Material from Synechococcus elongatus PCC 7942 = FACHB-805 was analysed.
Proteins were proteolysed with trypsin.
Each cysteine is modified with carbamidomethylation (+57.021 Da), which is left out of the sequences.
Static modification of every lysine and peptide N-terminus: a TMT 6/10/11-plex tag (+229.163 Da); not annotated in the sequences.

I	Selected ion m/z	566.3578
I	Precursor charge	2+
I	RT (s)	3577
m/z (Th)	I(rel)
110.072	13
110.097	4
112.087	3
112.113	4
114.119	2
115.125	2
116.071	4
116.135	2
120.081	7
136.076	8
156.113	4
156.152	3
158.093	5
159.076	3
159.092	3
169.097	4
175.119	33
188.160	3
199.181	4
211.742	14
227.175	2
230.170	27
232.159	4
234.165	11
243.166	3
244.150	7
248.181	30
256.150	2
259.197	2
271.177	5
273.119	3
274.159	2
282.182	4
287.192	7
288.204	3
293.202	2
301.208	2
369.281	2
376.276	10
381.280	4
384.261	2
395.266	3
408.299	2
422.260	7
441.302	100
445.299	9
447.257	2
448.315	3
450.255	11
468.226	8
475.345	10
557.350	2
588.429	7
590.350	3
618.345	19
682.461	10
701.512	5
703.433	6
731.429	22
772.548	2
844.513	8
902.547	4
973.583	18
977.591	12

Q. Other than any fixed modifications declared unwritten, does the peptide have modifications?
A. No, none.

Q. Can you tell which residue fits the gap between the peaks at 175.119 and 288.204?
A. A difference of 113.085 is observed; it matches leucine or isoleucine (L/I), residue mass 113.084.

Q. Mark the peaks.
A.
175.119  y(1)+ +R
288.204  y(2)+ +L
682.461  y(6)+
287.192  b(1)+ +G
450.255  b(2)+ +Y
618.345  b(4)+ +PA
731.429  b(5)+ +L
844.513  b(6)+ +L
158.093  y(1)-NH3+
271.177  y(2)-NH3+
384.261  y(3)-NH3+
259.197  a(1)+
422.260  a(2)+
590.350  a(4)+
703.433  a(5)+
557.350  p-H2O++
282.182  internal-PAL
395.266  internal-PALL
112.087  immonium R-NH3
136.076  immonium Y
230.170  whole tag

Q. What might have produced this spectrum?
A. GYPALLLR, probability 0.99

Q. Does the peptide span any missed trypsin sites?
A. None present.